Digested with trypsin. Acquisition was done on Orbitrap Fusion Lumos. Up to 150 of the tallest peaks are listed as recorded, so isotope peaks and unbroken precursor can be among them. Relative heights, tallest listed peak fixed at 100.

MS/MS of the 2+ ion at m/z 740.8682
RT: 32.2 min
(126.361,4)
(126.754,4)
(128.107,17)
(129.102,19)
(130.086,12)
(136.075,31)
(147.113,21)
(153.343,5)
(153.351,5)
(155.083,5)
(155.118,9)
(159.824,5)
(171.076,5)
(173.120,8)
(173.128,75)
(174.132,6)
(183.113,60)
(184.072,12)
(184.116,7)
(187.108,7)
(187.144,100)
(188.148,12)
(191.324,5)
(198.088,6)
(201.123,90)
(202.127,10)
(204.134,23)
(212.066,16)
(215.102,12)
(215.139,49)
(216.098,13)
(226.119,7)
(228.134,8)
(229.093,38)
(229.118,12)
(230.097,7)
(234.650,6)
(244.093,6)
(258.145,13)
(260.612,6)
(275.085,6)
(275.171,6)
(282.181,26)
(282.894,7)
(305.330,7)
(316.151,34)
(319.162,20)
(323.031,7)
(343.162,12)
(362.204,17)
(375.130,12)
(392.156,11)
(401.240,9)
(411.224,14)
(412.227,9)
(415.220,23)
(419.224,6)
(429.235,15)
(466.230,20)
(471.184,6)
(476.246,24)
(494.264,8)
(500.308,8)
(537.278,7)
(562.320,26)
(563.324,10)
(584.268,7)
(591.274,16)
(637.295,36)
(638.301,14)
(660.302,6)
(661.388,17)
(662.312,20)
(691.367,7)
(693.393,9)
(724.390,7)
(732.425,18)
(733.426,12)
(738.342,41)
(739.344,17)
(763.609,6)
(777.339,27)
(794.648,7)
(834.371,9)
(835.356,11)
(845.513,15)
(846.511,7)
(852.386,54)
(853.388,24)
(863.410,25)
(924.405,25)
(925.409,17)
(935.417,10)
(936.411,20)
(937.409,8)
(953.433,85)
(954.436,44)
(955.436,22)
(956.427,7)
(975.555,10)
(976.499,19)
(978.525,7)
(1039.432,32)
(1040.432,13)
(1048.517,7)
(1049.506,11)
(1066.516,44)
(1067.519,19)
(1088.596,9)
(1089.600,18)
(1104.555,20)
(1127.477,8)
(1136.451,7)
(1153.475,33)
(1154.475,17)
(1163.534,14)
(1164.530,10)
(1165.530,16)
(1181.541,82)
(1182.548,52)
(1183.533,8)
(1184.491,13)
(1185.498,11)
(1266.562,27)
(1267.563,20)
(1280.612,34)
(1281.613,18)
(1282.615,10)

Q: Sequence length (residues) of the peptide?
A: 14 residues in total.

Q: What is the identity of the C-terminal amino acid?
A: K (lysine).

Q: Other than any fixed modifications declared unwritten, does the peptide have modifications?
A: No modifications to list.

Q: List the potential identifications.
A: VTVDLTNTGNFDGK [almost certain]

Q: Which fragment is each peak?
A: 129.10 -> y1-H2O; 130.09 -> y1-NH3; 147.11 -> y1; 173.13 -> a2; 174.13 -> a2 M+1; 183.11 -> b2-H2O; 184.12 -> b2-H2O M+1; 187.11 -> y2-NH3; 187.14 -> LT-CO internal; 188.15 -> LT-CO internal M+1; 198.09 -> TN-H2O internal; 201.12 -> b2; 202.13 -> b2 M+1; 204.13 -> y2; 215.10 -> VD internal; 215.14 -> LT internal; 216.10 -> TN internal; 229.12 -> DL internal; 282.18 -> b3-H2O; 316.15 -> TVD internal; 319.16 -> y3; 415.22 -> b4; 429.24 -> TVDL internal; 466.23 -> y4; 591.27 -> y11++; 637.30 -> y6; 638.30 -> y6 M+1; 738.34 -> y7; 739.34 -> y7 M+1; 834.37 -> y8-H2O; 835.36 -> y8-NH3; 852.39 -> y8; 853.39 -> y8 M+1; 935.42 -> y9-H2O; 936.41 -> y9-NH3; 937.41 -> y9-NH3 M+1; 953.43 -> y9; 954.44 -> y9 M+1; 955.44 -> y9 M+2; 1066.52 -> y10; 1067.52 -> y10 M+1; 1163.53 -> y11-H2O; 1164.53 -> y11-H2O M+1; 1181.54 -> y11; 1182.55 -> y11 M+1; 1280.61 -> y12; 1281.61 -> y12 M+1; 1282.62 -> y12 M+2

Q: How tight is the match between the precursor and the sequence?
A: The m/z should be 740.8675 in theory, so the error is +0.9 ppm.